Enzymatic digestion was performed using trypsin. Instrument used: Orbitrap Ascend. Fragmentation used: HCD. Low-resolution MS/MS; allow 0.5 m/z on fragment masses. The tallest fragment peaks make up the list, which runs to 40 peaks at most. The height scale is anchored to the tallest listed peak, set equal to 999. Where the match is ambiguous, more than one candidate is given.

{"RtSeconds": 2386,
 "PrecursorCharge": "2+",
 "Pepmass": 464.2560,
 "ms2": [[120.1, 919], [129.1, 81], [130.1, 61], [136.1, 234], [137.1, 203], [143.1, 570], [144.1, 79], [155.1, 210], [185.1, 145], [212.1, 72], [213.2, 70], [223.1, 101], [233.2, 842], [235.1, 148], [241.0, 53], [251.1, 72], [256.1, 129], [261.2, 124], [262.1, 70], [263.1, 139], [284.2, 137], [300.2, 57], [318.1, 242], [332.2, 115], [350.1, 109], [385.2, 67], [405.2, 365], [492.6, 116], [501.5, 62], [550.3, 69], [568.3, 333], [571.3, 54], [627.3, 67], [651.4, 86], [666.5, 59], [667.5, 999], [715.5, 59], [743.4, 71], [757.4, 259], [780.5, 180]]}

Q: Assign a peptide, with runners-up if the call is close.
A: FIVYSYK[Label:13C(6)15N(2)]
Conf.: secure

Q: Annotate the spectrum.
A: 667.5 = y5; 233.2 = a2; 405.2 = y3; 568.3 = y4; 318.1 = y2; 136.1 = Y immonium; 155.1 = y1; 780.5 = y6; 261.2 = b2; 332.2 = a3; 550.3 = y4-H2O; 300.2 = y2-H2O

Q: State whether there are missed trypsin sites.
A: No missed sites.

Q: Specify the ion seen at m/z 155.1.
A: You are looking at y1 at m/z 155.1, which corresponds to the last residue (K), charge 1+.